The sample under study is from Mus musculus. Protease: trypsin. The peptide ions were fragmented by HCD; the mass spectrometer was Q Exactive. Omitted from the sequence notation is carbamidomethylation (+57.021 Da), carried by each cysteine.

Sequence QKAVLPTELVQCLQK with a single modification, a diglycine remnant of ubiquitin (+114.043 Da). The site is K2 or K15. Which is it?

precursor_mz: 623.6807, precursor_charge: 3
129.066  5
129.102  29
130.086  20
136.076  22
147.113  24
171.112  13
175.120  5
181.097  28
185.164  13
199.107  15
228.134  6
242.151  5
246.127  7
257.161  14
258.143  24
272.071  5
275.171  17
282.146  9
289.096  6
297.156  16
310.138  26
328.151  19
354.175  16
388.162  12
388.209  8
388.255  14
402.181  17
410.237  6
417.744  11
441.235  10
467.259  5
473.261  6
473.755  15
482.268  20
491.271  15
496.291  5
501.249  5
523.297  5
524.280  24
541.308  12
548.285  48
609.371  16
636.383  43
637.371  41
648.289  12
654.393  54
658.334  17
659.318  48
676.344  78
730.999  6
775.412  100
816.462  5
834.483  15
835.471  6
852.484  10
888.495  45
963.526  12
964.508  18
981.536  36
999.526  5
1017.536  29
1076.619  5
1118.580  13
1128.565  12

Localized to K2: QK(gg)AVLPTELVQCLQK. For b5 at 654.393, y5 at 676.344 and y6 at 775.412, K2 gives a match and placement on K15 gives none.

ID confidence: 99%
Ion assignments:
129.102: y1-H2O
130.086: y1-NH3
147.113: y1
171.112: int AV
181.097: int PT-H2O
199.107: int PT
228.134: int VQ
242.151: int LQ
257.161: y2-H2O
258.143: y2-NH3
275.171: y2
289.096: int QC
310.138: int PTE-H2O
328.151: int PTE
354.175: b2-NH3
388.162: int VQC
388.209: y6++
388.255: y3
402.181: int QCL
417.744: b7-H2O++
441.235: int LPTE
482.268: b8-H2O++
491.271: b8++
501.249: int LVQC
523.297: b4-H2O
524.280: b4-NH3
541.308: b4
548.285: y4
636.383: b5-H2O
637.371: b5-NH3
654.393: b5
659.318: y5-NH3
676.344: y5
775.412: y6
834.483: b7-H2O
835.471: b7-NH3
852.484: b7
888.495: y7
963.526: b8-H2O
964.508: b8-NH3
981.536: b8
999.526: y8-H2O
1017.536: y8
1118.580: y9